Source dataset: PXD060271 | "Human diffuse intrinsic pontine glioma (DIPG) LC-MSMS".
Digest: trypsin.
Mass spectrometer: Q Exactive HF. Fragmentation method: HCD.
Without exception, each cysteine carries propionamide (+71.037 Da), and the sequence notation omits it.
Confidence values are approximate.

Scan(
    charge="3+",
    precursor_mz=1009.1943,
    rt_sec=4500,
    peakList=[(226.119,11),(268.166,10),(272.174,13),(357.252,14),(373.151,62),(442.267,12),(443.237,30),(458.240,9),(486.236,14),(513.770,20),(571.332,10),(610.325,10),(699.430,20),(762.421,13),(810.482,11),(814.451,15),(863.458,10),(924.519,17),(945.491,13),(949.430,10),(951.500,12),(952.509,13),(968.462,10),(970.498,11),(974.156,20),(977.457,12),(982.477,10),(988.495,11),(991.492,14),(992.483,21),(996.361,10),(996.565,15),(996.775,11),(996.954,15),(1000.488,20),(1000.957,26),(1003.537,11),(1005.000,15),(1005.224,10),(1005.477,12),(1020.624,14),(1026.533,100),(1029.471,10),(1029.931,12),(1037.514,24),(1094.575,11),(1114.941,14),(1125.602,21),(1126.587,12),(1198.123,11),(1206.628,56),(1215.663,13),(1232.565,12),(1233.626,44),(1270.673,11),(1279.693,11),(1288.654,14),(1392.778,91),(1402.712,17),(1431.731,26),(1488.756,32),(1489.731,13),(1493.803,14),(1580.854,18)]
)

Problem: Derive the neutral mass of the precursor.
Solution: 3024.561 Da, obtained as 3 × (m/z − 1.00728).

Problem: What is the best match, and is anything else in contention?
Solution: GEWIKPGAIVIDCGINYVPDDKKPNGR
Confidence: 99%

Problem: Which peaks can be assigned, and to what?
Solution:
| m/z | ion |
|---|---|
| 226.119 | int. PGA |
| 373.151 | b3 |
| 443.237 | y4 |
| 458.240 | a4 |
| 486.236 | b4 |
| 513.770 | y9 2+ |
| 571.332 | y5 |
| 699.430 | y6 |
| 814.451 | y7 |
| 1026.533 | y9 |
| 1037.514 | y18 2+ |
| 1125.602 | y10 |
| 1198.123 | y22-NH3 2+ |
| 1206.628 | y22 2+ |
| 1270.673 | y23 2+ |
| 1279.693 | b12 |
| 1288.654 | y11 |
| 1402.712 | y12 |

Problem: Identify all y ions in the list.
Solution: y4, y5, y6, y7, y9, y10, y11, y12, y18, y22 and y23.

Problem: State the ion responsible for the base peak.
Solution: m/z 1026.533 corresponds to y9, i.e. the last 9 residues (PDDKKPNGR), charge 1+.